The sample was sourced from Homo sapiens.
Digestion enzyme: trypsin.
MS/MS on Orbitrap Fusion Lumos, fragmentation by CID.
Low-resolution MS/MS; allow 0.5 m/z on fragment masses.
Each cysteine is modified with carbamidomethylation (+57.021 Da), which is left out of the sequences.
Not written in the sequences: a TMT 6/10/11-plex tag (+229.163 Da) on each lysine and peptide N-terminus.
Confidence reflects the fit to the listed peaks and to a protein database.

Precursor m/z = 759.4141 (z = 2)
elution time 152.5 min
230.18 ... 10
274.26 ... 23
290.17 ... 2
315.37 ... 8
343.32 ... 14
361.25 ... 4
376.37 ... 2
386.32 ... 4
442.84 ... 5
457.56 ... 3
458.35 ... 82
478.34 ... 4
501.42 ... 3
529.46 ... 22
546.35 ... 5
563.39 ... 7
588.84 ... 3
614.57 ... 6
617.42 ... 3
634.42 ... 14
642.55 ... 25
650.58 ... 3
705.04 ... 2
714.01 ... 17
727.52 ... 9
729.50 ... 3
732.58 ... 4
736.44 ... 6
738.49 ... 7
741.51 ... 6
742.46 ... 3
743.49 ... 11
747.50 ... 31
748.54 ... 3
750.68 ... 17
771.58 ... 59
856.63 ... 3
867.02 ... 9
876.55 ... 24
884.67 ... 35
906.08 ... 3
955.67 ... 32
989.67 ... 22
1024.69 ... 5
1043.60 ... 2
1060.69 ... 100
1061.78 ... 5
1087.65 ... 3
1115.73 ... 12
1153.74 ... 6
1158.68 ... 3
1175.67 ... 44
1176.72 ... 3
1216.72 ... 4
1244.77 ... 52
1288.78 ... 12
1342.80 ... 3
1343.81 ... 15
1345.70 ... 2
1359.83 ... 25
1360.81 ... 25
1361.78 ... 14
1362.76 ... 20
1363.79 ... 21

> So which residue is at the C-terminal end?
R, arginine.

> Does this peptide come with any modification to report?
No reportable modification.

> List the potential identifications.
LDALEIACEVR (99%)

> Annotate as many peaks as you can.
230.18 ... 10 [?]
274.26 ... 23 [y2]
290.17 ... 2 [?]
315.37 ... 8 [a1]
343.32 ... 14 [b1]
361.25 ... 4 [?]
376.37 ... 2 [?]
386.32 ... 4 [y3-NH3]
442.84 ... 5 [?]
457.56 ... 3 [?]
458.35 ... 82 [b2]
478.34 ... 4 [?]
501.42 ... 3 [a3]
529.46 ... 22 [b3]
546.35 ... 5 [y4-NH3]
563.39 ... 7 [y4]
588.84 ... 3 [?]
614.57 ... 6 [a4]
617.42 ... 3 [y5-NH3]
634.42 ... 14 [y5]
642.55 ... 25 [b4]
650.58 ... 3 [?]
705.04 ... 2 [?]
714.01 ... 17 [?]
727.52 ... 9 [?]
729.50 ... 3 [y6-H2O]
732.58 ... 4 [?]
736.44 ... 6 [?]
738.49 ... 7 [?]
741.51 ... 6 [?]
742.46 ... 3 [?]
743.49 ... 11 [?]
747.50 ... 31 [y6]
748.54 ... 3 [y6+i]
750.68 ... 17 [prec-H2O(2+)]
771.58 ... 59 [b5]
856.63 ... 3 [a6]
867.02 ... 9 [?]
876.55 ... 24 [y7]
884.67 ... 35 [b6]
906.08 ... 3 [?]
955.67 ... 32 [b7]
989.67 ... 22 [y8]
1024.69 ... 5 [?]
1043.60 ... 2 [y9-NH3]
1060.69 ... 100 [y9]
1061.78 ... 5 [y9+i]
1087.65 ... 3 [a8]
1115.73 ... 12 [b8]
1153.74 ... 6 [?]
1158.68 ... 3 [y10-NH3]
1175.67 ... 44 [y10]
1176.72 ... 3 [y10+i]
1216.72 ... 4 [a9]
1244.77 ... 52 [b9]
1288.78 ... 12 [?]
1342.80 ... 3 [?]
1343.81 ... 15 [b10]
1345.70 ... 2 [?]
1359.83 ... 25 [?]
1360.81 ... 25 [?]
1361.78 ... 14 [?]
1362.76 ... 20 [?]
1363.79 ... 21 [?]

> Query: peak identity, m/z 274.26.
Peak m/z 274.26 -> y2: the last 2 residues (VR), charge 1+.

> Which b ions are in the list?
b1, b2, b3, b4, b5, b6, b7, b8, b9 and b10.